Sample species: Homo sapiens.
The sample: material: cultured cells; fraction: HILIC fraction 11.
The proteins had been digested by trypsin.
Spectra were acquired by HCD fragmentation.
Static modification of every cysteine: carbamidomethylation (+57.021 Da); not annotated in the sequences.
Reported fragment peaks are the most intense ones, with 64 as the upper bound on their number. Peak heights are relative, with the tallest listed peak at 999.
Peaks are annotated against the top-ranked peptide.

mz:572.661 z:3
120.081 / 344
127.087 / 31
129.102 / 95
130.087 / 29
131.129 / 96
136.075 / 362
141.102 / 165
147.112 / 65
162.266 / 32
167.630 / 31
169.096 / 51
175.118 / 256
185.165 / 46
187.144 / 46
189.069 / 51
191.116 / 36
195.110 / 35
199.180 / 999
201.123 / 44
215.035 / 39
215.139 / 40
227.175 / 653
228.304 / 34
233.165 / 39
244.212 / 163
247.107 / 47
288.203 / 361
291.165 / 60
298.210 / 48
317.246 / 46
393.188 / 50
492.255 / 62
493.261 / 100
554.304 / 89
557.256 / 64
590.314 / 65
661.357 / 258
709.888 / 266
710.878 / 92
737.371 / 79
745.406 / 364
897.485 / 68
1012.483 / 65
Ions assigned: y1 +R (175.118), y2 +L (288.203), y4 +HE (554.304), y7 +PFV (897.485), y11 2+ (661.357), y12 2+ +P (709.888), y13 2+ +A (745.406), b2 +LL (227.175), b3 +A (298.210), a2 (199.180), int(AP-CO) (141.102), int(AP) (169.096), int(PP) (195.110), imm(F) (120.081)
Ranked matches:
  LLAPPGRNPFVHELR (very high)
Modifications: none
Explained intensity: 66%
Protein match: Lysophosphatidylcholine acyltransferase 1 (LPCAT1, Q8NF37)
Protein positions: 23-37
Organism: Homo sapiens